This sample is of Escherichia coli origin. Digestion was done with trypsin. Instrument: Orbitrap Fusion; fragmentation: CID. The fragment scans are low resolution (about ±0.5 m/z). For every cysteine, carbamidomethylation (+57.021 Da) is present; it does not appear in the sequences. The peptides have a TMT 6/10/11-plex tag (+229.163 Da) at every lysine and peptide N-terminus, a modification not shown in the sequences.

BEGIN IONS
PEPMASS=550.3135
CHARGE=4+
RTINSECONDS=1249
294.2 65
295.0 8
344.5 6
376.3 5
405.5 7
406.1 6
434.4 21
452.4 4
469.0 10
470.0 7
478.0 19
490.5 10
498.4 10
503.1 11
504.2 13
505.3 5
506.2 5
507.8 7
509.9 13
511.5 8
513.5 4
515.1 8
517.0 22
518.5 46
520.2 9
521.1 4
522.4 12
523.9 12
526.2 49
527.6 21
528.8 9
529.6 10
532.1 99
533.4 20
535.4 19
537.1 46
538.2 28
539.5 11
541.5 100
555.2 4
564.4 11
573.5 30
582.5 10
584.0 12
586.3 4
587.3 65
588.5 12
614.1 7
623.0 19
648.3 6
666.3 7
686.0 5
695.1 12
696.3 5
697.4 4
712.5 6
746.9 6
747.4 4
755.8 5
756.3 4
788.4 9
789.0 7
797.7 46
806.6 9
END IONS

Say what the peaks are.
* 376.3 = y1 +K
* 587.3 = y3 +PN
* 294.2 = y3++
* 517.0 = y7++
* 573.5 = y8++ +L
* 623.0 = y9++ +V
* 695.1 = y11++ +GS
* 511.5 = b3 +APL
* 582.5 = b4 +A
* 696.3 = b5 +N
* 478.0 = b8++ +NGS
* 527.6 = b9++ +V
* 584.0 = b10++ +L
* 648.3 = b11++ +E
* 712.5 = b12++ +Q
* 806.6 = b14++ +ST
* 469.0 = b8-H2O++
* 518.5 = b9-H2O++
* 797.7 = b14-H2O++
* 564.4 = b4-H2O or y8-H2O++
* 588.5 = y3 isotope

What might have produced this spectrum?
APLANNGSVLEQSTPNK - secure, 99%

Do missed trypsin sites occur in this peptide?
No site was missed.

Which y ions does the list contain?
y1, y3, y7, y8, y9 and y11.

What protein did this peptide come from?
Glucose-1-phosphatase (agp, P19926), residues 44 to 60.